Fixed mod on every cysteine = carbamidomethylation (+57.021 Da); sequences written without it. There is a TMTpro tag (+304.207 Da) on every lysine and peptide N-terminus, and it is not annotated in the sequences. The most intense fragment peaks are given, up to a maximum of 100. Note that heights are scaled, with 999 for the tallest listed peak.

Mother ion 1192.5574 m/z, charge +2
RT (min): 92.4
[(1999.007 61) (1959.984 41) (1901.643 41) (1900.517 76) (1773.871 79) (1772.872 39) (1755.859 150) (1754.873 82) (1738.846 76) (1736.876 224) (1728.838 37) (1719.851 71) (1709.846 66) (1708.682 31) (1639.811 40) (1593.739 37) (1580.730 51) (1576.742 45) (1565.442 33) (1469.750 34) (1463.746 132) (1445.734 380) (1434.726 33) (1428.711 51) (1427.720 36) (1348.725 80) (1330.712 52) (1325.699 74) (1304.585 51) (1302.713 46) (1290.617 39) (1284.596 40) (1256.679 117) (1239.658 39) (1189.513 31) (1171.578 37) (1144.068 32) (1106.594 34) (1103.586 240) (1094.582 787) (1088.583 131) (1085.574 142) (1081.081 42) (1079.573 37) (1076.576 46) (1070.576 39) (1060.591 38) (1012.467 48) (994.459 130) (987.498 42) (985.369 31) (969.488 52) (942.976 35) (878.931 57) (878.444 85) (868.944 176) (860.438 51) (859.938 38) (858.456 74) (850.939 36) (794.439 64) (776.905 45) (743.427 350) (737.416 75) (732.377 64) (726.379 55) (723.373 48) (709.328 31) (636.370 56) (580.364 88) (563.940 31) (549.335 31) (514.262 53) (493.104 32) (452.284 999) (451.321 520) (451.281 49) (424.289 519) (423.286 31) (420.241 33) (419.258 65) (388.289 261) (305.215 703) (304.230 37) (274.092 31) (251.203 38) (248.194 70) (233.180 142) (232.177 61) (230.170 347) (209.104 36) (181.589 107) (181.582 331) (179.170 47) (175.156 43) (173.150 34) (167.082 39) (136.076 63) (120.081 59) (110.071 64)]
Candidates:
1. FPSTGS(ph)S(ph)RLEDYEK (very likely)
Formula: C86[13C]14H158N20[15N]4O38P2
Mass error: +0.3 ppm
Share of listed intensity explained: 37%
Bonds covered: 11 of 13
Source protein: Plasmodium RESA N-terminal domain-containing protein (PF3D7_0401800, Q8I207)
Protein positions: 286-299
Species: Plasmodium falciparum
Precursor neutral mass: 2383.100 Da
Order taken from the database: R8-L9
Peak annotations: imm(F) at 120.081, imm(Y) at 136.076, tag ion at 305.215, a1 at 424.289, y1 at 451.321, b1 at 452.284, internal RLED at 514.262, b2 at 549.335, y2 at 580.364, b3 at 636.370, b4 at 737.416, y3 at 743.427, b5 at 794.439, y4 at 858.456, y5-H2O at 969.488, y5 at 987.498, y7-NH3 at 1239.658, y7 at 1256.679, y8-H3PO4 at 1325.699

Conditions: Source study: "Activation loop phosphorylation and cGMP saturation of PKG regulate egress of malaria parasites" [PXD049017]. The sample was obtained from Plasmodium falciparum 3D7. Sample conditions: strain: 3D7; material: schizonts; treatment: compound 2 for 2 h then washout for 15 min; extract: phosphopeptides (SMOAC TiO2 and Fe-NTA), high pH reversed-phase fraction; tmt mix: PKG-GFP control, pkg T695A and pkg T695E lines (rapamycin treated), 3 biological x 2 technical replicates; fraction: 4. The digesting enzyme was trypsin. Instrument: Orbitrap Eclipse; fragmentation: HCD.